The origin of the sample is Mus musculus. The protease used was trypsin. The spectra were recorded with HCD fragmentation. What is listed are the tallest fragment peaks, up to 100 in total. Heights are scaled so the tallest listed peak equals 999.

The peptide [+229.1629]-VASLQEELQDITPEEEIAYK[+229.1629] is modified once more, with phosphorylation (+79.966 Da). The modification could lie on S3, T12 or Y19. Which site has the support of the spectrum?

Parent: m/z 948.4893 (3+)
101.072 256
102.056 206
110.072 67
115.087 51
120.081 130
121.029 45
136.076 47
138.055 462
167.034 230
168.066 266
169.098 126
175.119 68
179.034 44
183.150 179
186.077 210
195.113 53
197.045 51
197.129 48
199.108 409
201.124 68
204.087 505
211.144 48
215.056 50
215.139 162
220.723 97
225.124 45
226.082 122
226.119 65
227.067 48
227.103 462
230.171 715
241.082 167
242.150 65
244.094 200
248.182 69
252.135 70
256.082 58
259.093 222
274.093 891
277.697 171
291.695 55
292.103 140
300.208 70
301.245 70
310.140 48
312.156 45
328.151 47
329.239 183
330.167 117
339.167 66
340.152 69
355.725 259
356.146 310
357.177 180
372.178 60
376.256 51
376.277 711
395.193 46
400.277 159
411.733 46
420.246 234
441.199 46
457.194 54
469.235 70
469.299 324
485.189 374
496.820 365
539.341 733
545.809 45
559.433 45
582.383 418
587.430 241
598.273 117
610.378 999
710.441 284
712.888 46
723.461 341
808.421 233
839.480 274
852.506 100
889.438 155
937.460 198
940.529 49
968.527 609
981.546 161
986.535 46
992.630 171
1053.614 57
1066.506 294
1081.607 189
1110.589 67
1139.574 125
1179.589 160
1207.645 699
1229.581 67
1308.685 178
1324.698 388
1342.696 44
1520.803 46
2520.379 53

Agreement with b5 at 808.421, b6 at 937.460 and b7 at 1066.506 is found for S3 but not for T12. The assignment to S3 agrees with y2 at 539.341, y3 at 610.378 and y8 at 1207.645, while the assignment to Y19 does not. The modified site is S3, giving [+229.1629]-VAS[+79.9663]LQEELQDITPEEEIAYK[+229.1629].

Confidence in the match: very high
Fragment annotation:
y1 +K[+229.1629]: 376.277
y2 +Y: 539.341
y3 +A: 610.378
y4 +I: 723.461
y5 +E: 852.506
y6 +E: 981.546
y7 +E: 1110.589
y8 +P: 1207.645
y9 +T: 1308.685
b1 +[+229.1629]-V: 329.239
b2 +A: 400.277
b5 +S[+79.9663]LQ: 808.421
b6 +E: 937.460
b7 +E: 1066.506
b8 +L: 1179.589
b3-H3PO4: 469.299
b4-H3PO4: 582.383
b5-H3PO4: 710.441
b6-H3PO4: 839.480
b7-H3PO4: 968.527
b8-H3PO4: 1081.607
b10-H3PO4: 1324.698
a1: 301.245
int. IT-H2O: 197.129
int. TP: 199.108
int. IT: 215.139
int. PE: 227.103
int. EE-H2O: 241.082
int. LQ: 242.150
int. QD: 244.094
int. EE: 259.093
int. TPE-H2O: 310.140
int. DIT-H2O: 312.156
int. TPE: 328.151
int. DIT: 330.167
int. PEE: 356.146
int. LQD: 357.177
int. EEL: 372.178
int. TPEE: 457.194
int. PEEE: 485.189
int. PEEEI: 598.273
imm(Q): 101.072
imm(E): 102.056
imm(Y): 136.076
whole tag: 230.171